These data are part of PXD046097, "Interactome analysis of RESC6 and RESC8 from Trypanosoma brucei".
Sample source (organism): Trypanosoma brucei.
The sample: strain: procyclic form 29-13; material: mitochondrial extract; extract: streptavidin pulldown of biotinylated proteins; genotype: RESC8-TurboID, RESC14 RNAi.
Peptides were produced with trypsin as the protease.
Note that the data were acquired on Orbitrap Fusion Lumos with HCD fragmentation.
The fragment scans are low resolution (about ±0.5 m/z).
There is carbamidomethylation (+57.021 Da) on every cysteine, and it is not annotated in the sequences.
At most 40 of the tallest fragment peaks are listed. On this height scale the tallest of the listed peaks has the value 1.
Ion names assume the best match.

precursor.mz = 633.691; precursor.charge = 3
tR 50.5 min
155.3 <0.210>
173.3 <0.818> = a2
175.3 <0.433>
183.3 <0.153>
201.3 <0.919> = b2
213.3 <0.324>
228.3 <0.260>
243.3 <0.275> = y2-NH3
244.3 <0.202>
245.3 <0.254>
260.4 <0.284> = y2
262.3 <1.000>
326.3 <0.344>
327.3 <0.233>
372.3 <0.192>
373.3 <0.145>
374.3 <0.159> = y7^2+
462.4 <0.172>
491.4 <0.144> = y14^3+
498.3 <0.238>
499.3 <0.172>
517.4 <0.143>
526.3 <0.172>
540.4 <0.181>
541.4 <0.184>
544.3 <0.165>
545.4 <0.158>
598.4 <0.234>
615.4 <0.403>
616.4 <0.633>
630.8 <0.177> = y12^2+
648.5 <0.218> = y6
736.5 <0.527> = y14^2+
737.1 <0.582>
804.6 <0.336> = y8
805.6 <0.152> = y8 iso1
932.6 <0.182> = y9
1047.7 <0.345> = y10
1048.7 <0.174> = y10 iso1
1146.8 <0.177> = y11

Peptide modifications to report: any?
No, none to report.

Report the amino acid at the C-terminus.
Lysine (K).

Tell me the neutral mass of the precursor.
Subtract 1.00728 from the m/z and multiply the result by 3: 1898.051 Da.

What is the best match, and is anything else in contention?
AELNPDLVDKGVSTSILK
Chance of being right: 99%